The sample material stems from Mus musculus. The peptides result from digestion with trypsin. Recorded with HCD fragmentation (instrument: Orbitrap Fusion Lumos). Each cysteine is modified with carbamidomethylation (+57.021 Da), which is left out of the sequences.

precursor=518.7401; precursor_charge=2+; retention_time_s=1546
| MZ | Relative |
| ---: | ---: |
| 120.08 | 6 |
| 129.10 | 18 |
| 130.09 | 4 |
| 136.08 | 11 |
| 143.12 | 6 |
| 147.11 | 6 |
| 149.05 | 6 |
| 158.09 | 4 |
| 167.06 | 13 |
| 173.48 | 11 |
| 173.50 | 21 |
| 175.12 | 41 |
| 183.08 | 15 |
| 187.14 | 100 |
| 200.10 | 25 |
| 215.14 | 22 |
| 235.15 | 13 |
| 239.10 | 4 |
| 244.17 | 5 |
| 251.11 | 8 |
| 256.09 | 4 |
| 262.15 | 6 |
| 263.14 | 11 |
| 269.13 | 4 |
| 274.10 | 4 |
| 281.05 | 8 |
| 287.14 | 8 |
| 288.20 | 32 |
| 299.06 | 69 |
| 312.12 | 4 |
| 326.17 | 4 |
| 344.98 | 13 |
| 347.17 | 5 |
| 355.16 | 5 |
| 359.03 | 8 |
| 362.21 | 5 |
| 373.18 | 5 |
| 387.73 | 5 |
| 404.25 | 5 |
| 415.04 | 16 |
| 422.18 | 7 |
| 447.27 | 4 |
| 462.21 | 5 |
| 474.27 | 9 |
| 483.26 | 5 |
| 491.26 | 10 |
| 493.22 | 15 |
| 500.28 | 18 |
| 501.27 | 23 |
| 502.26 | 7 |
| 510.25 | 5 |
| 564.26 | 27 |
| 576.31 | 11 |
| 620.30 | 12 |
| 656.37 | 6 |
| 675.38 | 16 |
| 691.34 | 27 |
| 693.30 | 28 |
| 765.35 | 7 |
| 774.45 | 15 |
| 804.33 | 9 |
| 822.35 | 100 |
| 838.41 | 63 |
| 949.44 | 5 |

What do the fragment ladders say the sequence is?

Precursor (2+) at m/z 518.7401: neutral mass 1035.466 Da.

y-ion series, C-terminus onward, starting at 19.018 (water plus a proton):
y1 175.12: +156.10 = R
y2 262.15: +87.03 = S
y3 422.18: +160.03 = C(+57.02)
y4 493.22: +71.04 = A
y5 564.26: +71.04 = A
y6 693.30: +129.04 = E
y7 822.35: +129.05 = E
Spacing between the final y ion and MH+: 214.12 = a gap that could be L/I + T

Combined: {214.12}EEAACSR. These steps give only the mass of each gap.

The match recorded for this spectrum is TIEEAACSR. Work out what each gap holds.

The gap of 214.12 is TI, calculated 214.132.
Whole peptide: calculated 1035.466 Da, measured 1035.466.

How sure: very strong
Fragment ions: 158.09: y1-NH3+ | 175.12: y1+ | 187.14: a2+ | 215.14: b2+ | 262.15: y2+ | 326.17: b3-H2O+ | 422.18: y3+ | 493.22: y4+ | 564.26: y5+ | 693.30: y6+ | 804.33: y7-H2O+ | 822.35: y7+